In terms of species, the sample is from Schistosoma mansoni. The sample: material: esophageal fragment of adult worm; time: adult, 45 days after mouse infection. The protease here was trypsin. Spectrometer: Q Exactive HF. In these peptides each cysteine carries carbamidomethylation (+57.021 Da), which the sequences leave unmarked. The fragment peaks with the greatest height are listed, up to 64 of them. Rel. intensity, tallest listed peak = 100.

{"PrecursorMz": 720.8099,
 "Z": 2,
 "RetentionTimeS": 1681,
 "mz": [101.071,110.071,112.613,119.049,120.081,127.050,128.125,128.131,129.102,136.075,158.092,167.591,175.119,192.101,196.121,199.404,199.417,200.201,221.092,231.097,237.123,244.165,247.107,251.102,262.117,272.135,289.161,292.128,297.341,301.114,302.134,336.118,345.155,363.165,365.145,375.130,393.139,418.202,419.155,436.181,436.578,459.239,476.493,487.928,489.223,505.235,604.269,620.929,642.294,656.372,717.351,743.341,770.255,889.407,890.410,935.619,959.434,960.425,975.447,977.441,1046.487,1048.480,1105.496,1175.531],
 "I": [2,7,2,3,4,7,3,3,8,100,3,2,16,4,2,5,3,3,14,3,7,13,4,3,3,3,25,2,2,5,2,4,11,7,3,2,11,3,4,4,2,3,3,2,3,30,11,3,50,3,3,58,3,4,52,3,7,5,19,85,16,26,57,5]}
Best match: GDYGASFTHSENR
Conf.: almost certain
Mods: none | Calculated mass: 1439.6066 Da | Error: -0.9 ppm | Explained intensity: 75% | Cleavages seen: 10 of 12 | Protein match: Tegumental antigen (SmTAL11, G4VA28) | Residues: 145-157 | Neutral mass: 1439.605 Da
Identified fragments: 175.119 [y1 +R], 289.161 [y2 +N], 418.202 [y3 +E], 505.235 [y4 +S], 642.294 [y5 +H], 743.341 [y6 +T], 890.410 [y7 +F], 977.441 [y8 +S], 489.223 [y8^2], 1048.480 [y9 +A], 1105.496 [y10 +G], 336.118 [b3 +GDY], 393.139 [b4 +G], 158.092 [y1-NH3], 272.135 [y2-NH3], 363.165 [y6-H2O^2], 959.434 [y8-H2O], 375.130 [b4-H2O], 365.145 [a4], 221.092 [int. YG], 292.128 [int. YGA], 110.071 [immonium H], 120.081 [immonium F], 136.075 [immonium Y]
Another precursor seems to contribute: YTEASGNLGNEER/2 at m/z 720.32, with 604.269 [y5], 717.351 [y6], 975.447 [y9], 1046.487 [y10], 1175.531 [y11]